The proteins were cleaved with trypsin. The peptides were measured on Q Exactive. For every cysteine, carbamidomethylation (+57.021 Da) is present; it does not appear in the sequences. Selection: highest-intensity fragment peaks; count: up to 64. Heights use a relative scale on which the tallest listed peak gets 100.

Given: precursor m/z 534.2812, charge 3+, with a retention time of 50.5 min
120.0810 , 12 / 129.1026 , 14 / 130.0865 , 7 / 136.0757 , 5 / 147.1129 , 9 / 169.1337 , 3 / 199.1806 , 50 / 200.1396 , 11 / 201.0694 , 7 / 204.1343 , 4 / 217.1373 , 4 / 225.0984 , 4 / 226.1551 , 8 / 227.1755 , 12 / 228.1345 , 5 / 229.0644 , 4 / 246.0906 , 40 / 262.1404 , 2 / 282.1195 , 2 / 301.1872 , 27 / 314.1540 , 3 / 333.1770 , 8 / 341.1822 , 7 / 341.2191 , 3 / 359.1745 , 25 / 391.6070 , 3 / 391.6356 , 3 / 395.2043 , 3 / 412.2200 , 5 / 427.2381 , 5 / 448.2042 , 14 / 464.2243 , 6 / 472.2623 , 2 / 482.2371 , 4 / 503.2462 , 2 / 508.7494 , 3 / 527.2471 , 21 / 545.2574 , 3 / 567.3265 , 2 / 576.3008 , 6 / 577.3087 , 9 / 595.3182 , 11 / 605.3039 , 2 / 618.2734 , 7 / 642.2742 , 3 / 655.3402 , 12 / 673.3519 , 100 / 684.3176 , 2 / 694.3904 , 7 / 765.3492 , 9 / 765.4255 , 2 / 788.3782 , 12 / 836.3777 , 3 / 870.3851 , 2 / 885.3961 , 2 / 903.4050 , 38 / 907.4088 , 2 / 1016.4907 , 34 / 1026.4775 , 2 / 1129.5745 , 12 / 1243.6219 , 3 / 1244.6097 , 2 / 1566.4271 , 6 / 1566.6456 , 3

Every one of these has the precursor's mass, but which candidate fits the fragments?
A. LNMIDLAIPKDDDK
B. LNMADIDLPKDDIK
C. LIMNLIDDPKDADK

(C)

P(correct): 0.99
Peak identities:
y6: 673.3519
a2: 199.1806
int MN: 246.0906
y8: 903.4050
y9: 1016.4907
int IMN: 359.1745
int PKDAD: 527.2471
y1-H2O: 129.1026
y4: 448.2042
y7: 788.3782
y10: 1129.5745
y6-H2O: 655.3402
b2: 227.1755
int NL-CO: 200.1396
y1: 147.1129
int PK: 226.1551
y3: 333.1770
y1-NH3: 130.0865
int DPK: 341.1822
y5: 576.3008
int PKDA: 412.2200
int NL: 228.1345
int NLI: 341.2191
y9++: 508.7494
y11: 1243.6219
y2: 262.1404
b4: 472.2623
y8-H2O: 885.3961
Apparently also in the isolation window: SHGLSIVAAFDSDPGK [z=3] - y2 204.1343, b2 225.0984, b3 282.1195, y3 301.1872, b4 395.2043, b5 482.2371, y5 503.2462, b6 595.3182, y6 618.2734, b7 694.3904, b8 765.4255, y8 836.3777